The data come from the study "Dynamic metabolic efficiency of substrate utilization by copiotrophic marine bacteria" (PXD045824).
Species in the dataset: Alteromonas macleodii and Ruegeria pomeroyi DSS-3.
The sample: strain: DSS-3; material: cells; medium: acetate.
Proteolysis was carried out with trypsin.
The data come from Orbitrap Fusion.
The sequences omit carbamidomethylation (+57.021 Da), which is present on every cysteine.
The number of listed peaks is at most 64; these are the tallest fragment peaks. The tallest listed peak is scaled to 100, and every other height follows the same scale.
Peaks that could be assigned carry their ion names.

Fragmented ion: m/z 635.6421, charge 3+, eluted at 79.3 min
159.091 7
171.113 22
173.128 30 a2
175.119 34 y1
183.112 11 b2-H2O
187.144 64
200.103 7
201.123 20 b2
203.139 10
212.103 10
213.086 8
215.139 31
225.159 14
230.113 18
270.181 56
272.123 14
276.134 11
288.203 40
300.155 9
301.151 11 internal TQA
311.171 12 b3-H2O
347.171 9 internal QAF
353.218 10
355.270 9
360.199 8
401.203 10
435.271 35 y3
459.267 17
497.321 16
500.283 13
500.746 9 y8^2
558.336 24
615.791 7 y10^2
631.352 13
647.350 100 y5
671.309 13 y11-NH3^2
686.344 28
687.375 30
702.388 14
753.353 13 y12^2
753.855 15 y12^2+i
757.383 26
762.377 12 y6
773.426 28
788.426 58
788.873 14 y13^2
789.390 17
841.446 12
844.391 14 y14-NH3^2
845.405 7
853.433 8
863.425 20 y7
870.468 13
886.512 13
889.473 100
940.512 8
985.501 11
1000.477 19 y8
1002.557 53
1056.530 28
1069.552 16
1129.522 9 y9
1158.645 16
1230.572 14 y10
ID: VTQAFQTEHTDPDIFR (99%)
Modifications: none
Error: -1.0 ppm
Matched intensity: 31%
Backbone bonds with an ion: 11 of 15
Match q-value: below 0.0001
Residues the ladder does not order: V1-T2, F5-Q6, P12-D13, I14-F15